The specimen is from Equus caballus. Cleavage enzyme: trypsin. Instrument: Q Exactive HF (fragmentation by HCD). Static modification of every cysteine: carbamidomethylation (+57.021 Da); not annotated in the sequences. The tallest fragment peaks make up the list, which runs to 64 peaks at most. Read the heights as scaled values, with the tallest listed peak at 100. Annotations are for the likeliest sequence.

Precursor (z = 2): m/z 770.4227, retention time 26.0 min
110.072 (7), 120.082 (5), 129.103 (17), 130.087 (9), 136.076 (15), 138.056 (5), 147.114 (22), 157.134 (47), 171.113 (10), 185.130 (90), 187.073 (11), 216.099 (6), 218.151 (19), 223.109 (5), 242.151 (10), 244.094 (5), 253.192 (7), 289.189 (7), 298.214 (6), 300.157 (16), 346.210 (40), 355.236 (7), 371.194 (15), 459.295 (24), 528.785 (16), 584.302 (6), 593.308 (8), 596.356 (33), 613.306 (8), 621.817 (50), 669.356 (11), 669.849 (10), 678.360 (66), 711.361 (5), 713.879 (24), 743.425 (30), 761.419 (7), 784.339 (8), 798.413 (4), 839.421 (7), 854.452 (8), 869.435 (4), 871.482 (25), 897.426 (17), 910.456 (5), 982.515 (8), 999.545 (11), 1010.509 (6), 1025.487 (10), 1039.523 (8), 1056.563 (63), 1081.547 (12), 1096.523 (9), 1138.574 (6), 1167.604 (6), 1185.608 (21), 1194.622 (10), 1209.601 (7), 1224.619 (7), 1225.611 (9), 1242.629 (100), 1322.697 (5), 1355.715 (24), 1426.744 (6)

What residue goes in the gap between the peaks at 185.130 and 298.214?
Difference 113.084, in line with leucine or isoleucine (L/I) (residue mass 113.084).

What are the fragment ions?
147.114 (y1), 218.151 (y2), 289.189 (y3), 346.210 (y4), 459.295 (y5), 596.356 (y6), 743.425 (y7), 871.482 (y8), 999.545 (y9), 1056.563 (y10), 528.785 (y10(2+)), 1185.608 (y11), 593.308 (y11(2+)), 1242.629 (y12), 621.817 (y12(2+)), 1355.715 (y13), 678.360 (y13(2+)), 1426.744 (y14), 713.879 (y14(2+)), 185.130 (b2), 298.214 (b3), 355.236 (b4), 669.356 (b7), 1081.547 (b10), 1194.622 (b11), 1322.697 (b13), 129.103 (y1-H2O), 130.087 (y1-NH3), 854.452 (y8-NH3), 982.515 (y9-NH3), 1167.604 (y11-H2O), 584.302 (y11-H2O(2+)), 1224.619 (y12-H2O), 1225.611 (y12-NH3), 613.306 (y12-NH3(2+)), 669.849 (y13-NH3(2+)), 157.134 (a2), 761.419 (precursor-H2O(2+)), 171.113 (internal IG), 187.073 (internal GE), 242.151 (internal AIG), 244.094 (internal GEG), 300.157 (internal IGE), 371.194 (internal AIGE), 110.072 (Imm-H), 120.082 (Imm-F)

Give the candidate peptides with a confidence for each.
IAIGEGQQFHLGAAK (confidence 99%)

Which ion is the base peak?
The peak at m/z 1242.629 is y12: the last 12 residues (GEGQQFHLGAAK), charge 1+.

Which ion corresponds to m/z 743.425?
The annotation at m/z 743.425 is y7, which stands for the last 7 residues (FHLGAAK), charge 1+.

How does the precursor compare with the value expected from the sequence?
We calculate m/z 770.4175, so the error is +6.7 ppm.